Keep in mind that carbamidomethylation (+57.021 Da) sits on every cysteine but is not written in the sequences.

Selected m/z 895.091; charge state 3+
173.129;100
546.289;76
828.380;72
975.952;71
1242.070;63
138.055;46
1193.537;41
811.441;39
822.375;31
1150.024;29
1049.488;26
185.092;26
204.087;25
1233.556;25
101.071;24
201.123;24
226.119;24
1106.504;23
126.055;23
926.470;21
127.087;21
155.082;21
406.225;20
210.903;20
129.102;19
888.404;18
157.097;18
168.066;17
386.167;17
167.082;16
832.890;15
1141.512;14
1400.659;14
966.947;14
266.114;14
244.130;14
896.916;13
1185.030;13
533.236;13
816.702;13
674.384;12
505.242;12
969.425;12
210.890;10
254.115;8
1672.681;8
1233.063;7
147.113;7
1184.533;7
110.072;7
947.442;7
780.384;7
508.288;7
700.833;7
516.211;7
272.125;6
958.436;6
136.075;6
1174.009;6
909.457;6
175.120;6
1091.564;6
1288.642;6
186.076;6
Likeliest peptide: TVPSSNFGTQTYTCNVDHKPSNTK, very high, 99%
Modifications: only the fixed ones
Elemental formula: C113H175N33O41S
Calculated monoisotopic mass: 2682.2344 Da
Explained intensity: 72%
Cleavages seen: 15 of 23
Protein match: Immunoglobulin heavy constant gamma 2 (IGHG2, P01859)
Protein positions: 70-93
Observed mass: 2682.251 Da
Residues the ladder does not order: T1-V2, T11-Y12, T13-V16, P20-T23
Ion assignments: y1 at 147.113, y5 at 546.289, y6 at 674.384, y7 at 811.441, y7²⁺ at 406.225, y8 at 926.470, y12 at 1400.659, y12²⁺ at 700.833, y14²⁺ at 832.890, y15²⁺ at 896.916, y16²⁺ at 947.442, y17²⁺ at 975.952, y18²⁺ at 1049.488, y19²⁺ at 1106.504, y20²⁺ at 1150.024, y21²⁺ at 1193.537, y22²⁺ at 1242.070, y22³⁺ at 828.380, b2 at 201.123, y1-H2O at 129.102, y15-NH3²⁺ at 888.404, y17-H2O²⁺ at 966.947, y20-NH3²⁺ at 1141.512, y21-H2O²⁺ at 1184.533, y21-NH3²⁺ at 1185.030, y22-H2O²⁺ at 1233.063, y22-NH3²⁺ at 1233.556, a2 at 173.129, internal PS-CO at 157.097, internal PS-H2O at 167.082, internal PS at 185.092, internal PSS-H2O at 254.115, internal PSS at 272.125, internal PSSN at 386.167, internal PSSNF at 533.236, Imm-Q at 101.071, Imm-H at 110.072, Imm-Y at 136.075

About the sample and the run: In terms of species, the sample is from Homo sapiens. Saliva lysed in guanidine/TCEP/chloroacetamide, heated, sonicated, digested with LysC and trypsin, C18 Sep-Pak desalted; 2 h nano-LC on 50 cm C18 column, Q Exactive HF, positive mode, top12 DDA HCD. Experimental condition: material: stimulated saliva; extract: LysC and trypsin digest; method: nano-LC C18 reversed phase, Q Exactive HF, top12 DDA HCD. The fragments were produced by HCD.